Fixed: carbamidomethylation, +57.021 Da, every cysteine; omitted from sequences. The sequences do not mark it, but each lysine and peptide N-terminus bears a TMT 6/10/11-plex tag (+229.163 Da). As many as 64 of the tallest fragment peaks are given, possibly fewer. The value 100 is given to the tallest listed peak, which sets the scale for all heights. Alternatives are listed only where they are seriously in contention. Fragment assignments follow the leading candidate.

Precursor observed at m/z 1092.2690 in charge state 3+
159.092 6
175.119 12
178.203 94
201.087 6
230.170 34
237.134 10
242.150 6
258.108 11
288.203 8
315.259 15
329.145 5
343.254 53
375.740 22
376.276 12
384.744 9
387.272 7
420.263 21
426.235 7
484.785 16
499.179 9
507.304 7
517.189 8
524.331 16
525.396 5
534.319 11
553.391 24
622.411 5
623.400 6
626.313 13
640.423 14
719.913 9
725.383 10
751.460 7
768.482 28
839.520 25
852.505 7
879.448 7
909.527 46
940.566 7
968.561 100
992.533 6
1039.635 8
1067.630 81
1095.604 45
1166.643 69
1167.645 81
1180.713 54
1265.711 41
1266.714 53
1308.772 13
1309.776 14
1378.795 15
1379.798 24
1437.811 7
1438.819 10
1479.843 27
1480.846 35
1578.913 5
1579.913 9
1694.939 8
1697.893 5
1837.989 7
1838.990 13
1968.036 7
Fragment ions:
| m/z | ion |
|---|---|
| 175.119 | y1 |
| 288.203 | y2 |
| 387.272 | y3 |
| 524.331 | y4 |
| 623.400 | y5 |
| 751.460 | y6 |
| 852.505 | y7 |
| 909.527 | y8 |
| 1095.604 | y9 |
| 1166.643 | y10 |
| 1265.711 | y11 |
| 1378.795 | y12 |
| 1479.843 | y13 |
| 1578.913 | y14 |
| 1837.989 | y17 |
| 343.254 | b1 |
| 553.391 | b3 |
| 640.423 | b4 |
| 768.482 | b5 |
| 839.520 | b6 |
| 968.561 | b7 |
| 1067.630 | b8 |
| 1180.713 | b9 |
| 1308.772 | b10 |
| 1437.811 | b11 |
| 507.304 | y4-NH3 |
| 622.411 | b4-H2O |
| 315.259 | a1 |
| 525.396 | a3 |
| 940.566 | a7 |
| 1039.635 | a8 |
| 201.087 | int(AE) |
| 237.134 | int(VH) |
| 242.150 | int(IQ) |
| 258.108 | int(QE) |
| 329.145 | int(QAE) |
| 426.235 | int(PLSQ) |
| 626.313 | int(PLSQAE) |
| 159.092 | W immonium |
| 230.170 | intact tag |
| 1167.645 | y10 13C |
| 1266.714 | y11 13C |
| 1309.776 | b10 13C |
| 1379.798 | y12 13C |
| 1438.819 | b11 13C |
| 1480.846 | y13 13C |
| 1579.913 | y14 13C |
| 1838.990 | y17 13C |
Best hit: IPLSQAEVIQEGSDVTLVAWGTQVHVIR
Estimated confidence: 0.99
Modifications: only the fixed ones
Monoisotopic mass: 3273.7924 Da
Intensity explained: 81%
Bond coverage: 24 of 27
Protein: 2-oxoisovalerate dehydrogenase subunit beta, mitochondrial (Bckdhb, Q6P3A8)
Protein positions: 256-283
Protein's organism: Mus musculus
Precursor neutral mass: 3273.785 Da

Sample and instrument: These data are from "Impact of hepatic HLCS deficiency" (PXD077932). Origin (species): Mus musculus. Experimental condition: run type: fraction series; material: liver; genotype: Hlcs floxed; time: 24 h fasted; tmt mix: eGFP-injected control and iCre-injected Hlcs liver knockout; fraction: 7. The proteins had been digested by trypsin. Run on Orbitrap Fusion Lumos, fragmented with HCD.